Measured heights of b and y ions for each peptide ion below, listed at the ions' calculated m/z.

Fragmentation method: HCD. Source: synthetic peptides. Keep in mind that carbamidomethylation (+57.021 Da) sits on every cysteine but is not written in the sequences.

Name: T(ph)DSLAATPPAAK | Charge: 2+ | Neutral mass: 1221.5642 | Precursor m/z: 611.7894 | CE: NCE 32
> 147.113 | 100 y1
> 218.150 | 80 y2
> 289.187 | 20 y3
> 297.048 | 50 b2
> 384.080 | 50 b3
> 386.240 | 110 y4
> 483.293 | 999 y5
> 584.340 | 360 y6
> 655.377 | 529 y7
> 726.414 | 829 y8
> 839.499 | 240 y9
> 926.531 | 30 y10
> 1041.557 | 10 y11

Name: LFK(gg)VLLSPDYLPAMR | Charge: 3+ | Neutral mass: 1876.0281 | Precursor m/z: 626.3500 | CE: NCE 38
> 175.119 | 200 y1
> 237.628 | 110 y4(2+)
> 261.160 | 110 b2
> 306.159 | 40 y2
> 377.197 | 60 y3
> 474.249 | 999 y4
> 587.333 | 190 y5
> 602.366 | 90 b4
> 715.450 | 120 b5
> 750.397 | 420 y6
> 828.534 | 70 b6
> 865.424 | 320 y7
> 915.566 | 60 b7
> 962.476 | 360 y8
> 1049.508 | 80 y9
> 1275.677 | 50 y11

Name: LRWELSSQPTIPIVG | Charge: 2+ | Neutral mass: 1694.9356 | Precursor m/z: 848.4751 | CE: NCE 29
> 175.108 | 110 y2
> 288.192 | 30 y3
> 385.245 | 909 y4
> 498.329 | 20 y5
> 500.764 | 40 b8(2+)
> 585.314 | 40 b4
> 599.814 | 70 b10(2+)
> 656.356 | 70 b11(2+)
> 696.429 | 80 y7
> 698.398 | 70 b5
> 704.883 | 110 b12(2+)
> 761.425 | 30 b13(2+)
> 785.430 | 40 b6
> 810.959 | 20 b14(2+)
> 872.462 | 40 b7
> 1000.521 | 390 b8
> 1198.621 | 120 b10
> 1311.706 | 999 b11
> 1521.842 | 40 b13

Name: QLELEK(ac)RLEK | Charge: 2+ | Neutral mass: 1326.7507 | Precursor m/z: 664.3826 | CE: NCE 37
> 147.113 | 250 y1
> 242.150 | 250 b2
> 276.155 | 90 y2
> 358.227 | 30 y5(2+)
> 371.193 | 180 b3
> 389.239 | 70 y3
> 422.748 | 20 y6(2+)
> 479.290 | 170 y7(2+)
> 543.811 | 100 y8(2+)
> 545.341 | 140 y4
> 591.330 | 260 b9(2+)
> 600.353 | 110 y9(2+)
> 715.446 | 639 y5
> 844.489 | 609 y6
> 957.573 | 719 y7
> 1086.615 | 999 y8
> 1181.652 | 60 b9
> 1199.699 | 120 y9

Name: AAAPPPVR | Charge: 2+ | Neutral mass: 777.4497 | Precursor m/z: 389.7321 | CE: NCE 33
> 143.081 | 559 b2
> 175.119 | 639 y1
> 214.119 | 70 b3
> 234.650 | 250 y4(2+)
> 283.176 | 330 y5(2+)
> 371.240 | 320 y3
> 468.293 | 999 y4
> 565.346 | 879 y5
> 636.383 | 220 y6